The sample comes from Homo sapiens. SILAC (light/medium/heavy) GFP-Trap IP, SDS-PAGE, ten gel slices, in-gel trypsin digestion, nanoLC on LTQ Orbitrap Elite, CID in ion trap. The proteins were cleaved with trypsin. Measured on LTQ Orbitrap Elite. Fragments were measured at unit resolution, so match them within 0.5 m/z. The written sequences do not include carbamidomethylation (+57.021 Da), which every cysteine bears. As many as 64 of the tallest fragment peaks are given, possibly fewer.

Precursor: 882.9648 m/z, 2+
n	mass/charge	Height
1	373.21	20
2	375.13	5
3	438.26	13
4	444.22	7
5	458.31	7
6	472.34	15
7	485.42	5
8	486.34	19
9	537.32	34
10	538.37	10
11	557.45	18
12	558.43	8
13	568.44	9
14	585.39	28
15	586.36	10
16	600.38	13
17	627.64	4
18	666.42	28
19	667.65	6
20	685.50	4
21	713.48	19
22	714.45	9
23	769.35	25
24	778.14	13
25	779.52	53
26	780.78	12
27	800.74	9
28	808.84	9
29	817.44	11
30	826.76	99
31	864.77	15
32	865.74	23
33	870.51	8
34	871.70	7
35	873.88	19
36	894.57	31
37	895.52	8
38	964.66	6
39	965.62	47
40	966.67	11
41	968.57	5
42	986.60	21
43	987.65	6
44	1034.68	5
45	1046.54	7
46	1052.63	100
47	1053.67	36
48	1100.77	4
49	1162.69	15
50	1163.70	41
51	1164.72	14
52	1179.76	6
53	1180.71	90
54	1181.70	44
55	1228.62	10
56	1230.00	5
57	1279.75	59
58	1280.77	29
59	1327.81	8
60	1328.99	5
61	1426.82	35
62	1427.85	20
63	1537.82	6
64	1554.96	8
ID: LPQFVQSADLEVQER[Label:13C(6)] (0.99)
Mods: a heavy SILAC label on R15
Elemental formula: C71[13C]6H123N21O26
Intensity explained: 78%
Bonds covered: 12 of 14
Source protein: AP-3 complex subunit delta-1 (AP3D1, O14617)
Position in protein: 557-571
Measured neutral mass: 1763.915 Da
Stretches of unproven order: Q13-R15
Assignments: 438.26 -> y3 | 537.32 -> y4 | 666.42 -> y5 | 779.52 -> y6 | 894.57 -> y7 | 965.62 -> y8 | 1052.63 -> y9 | 1180.71 -> y10 | 1279.75 -> y11 | 1426.82 -> y12 | 1554.96 -> y13 | 778.14 -> y13^2 | 826.76 -> y14^2 | 486.34 -> b4 | 585.39 -> b5 | 713.48 -> b6 | 986.60 -> b9 | 1228.62 -> b11 | 1327.81 -> b12 | 1034.68 -> y9-18 | 1162.69 -> y10-18 | 1537.82 -> y13-17 | 568.44 -> b5-17 | 968.57 -> b9-18 | 458.31 -> a4 | 557.45 -> a5 | 685.50 -> a6 | 873.88 -> p-18^2 | 538.37 -> y4 M+1 | 586.36 -> b5 M+1 | 714.45 -> b6 M+1 | 895.52 -> y7 M+1 | 966.67 -> y8 M+1 | 987.65 -> b9 M+1 | 1053.67 -> y9 M+1 | 1181.70 -> y10 M+1 | 1280.77 -> y11 M+1 | 1328.99 -> b12 M+1 | 1427.85 -> y12 M+1